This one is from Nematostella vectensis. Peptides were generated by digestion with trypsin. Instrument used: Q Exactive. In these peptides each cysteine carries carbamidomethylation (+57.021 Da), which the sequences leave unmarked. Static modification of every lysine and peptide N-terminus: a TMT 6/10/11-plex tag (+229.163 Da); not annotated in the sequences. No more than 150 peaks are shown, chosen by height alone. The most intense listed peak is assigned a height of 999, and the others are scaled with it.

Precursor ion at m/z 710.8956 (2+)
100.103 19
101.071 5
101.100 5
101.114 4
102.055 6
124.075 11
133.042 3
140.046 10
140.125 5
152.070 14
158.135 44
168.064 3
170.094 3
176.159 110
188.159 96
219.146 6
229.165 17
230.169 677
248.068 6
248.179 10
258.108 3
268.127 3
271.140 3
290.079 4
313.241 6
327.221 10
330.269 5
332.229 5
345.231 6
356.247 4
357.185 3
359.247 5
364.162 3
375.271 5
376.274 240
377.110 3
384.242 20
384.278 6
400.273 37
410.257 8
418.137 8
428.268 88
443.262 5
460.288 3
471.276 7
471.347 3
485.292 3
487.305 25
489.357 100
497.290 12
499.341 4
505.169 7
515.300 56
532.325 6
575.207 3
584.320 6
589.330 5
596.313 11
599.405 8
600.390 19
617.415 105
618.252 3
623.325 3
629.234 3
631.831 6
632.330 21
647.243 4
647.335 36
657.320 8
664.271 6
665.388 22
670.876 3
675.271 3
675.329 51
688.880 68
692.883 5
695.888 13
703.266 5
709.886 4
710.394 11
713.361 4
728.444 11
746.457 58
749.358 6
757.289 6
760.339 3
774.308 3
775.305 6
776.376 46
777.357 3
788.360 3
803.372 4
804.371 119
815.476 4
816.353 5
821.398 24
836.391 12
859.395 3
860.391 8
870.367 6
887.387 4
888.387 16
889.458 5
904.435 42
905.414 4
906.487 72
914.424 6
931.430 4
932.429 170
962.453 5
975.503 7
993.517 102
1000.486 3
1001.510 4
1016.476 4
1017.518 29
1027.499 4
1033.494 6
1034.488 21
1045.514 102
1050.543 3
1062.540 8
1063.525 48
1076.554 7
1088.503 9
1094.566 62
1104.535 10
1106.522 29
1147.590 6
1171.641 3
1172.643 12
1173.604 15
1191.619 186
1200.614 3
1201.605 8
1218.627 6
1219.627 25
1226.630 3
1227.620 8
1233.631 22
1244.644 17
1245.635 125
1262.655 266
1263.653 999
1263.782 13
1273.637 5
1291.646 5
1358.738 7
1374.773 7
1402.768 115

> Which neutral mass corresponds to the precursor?
1419.777 Da [(m/z − 1.00728) × 2].

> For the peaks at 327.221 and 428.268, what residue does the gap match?
Spacing 101.047 -> threonine (T), residue mass 101.048.

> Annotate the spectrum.
- 101.07: immonium Q
- 102.06: immonium E
- 133.04: immonium C(cam)
- 230.17: cleaved tag
- 327.22: b1
- 359.25: y1-NH3
- 376.27: y1
- 377.11: internal SCE
- 400.27: a2
- 410.26: b2-H2O
- 418.14: internal CEQ
- 428.27: b2
- 471.35: y2-H2O
- 487.31: a3
- 489.36: y2
- 497.29: b3-H2O
- 505.17: internal SCEQ
- 515.30: b3
- 599.41: y3-H2O
- 600.39: y3-NH3
- 617.42: y3
- 647.34: a4
- 657.32: b4-H2O
- 675.33: b4
- 728.44: y4-H2O
- 746.46: y4
- 776.38: a5
- 804.37: b5
- 889.46: y5-NH3
- 904.44: a6
- 906.49: y5
- 914.42: b6-H2O
- 932.43: b6
- 975.50: y6-H2O
- 993.52: y6
- 1017.52: a7
- 1027.50: b7-H2O
- 1045.51: b7
- 1076.55: y7-H2O
- 1094.57: y7

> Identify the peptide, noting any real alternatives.
PTSCEQLK
Confidence in the match: 99%
Other contenders: none

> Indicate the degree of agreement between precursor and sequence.
Using the theoretical m/z of 710.8971, one obtains an error of -2.2 ppm.

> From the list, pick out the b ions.
b1, b2, b3, b4, b5, b6 and b7.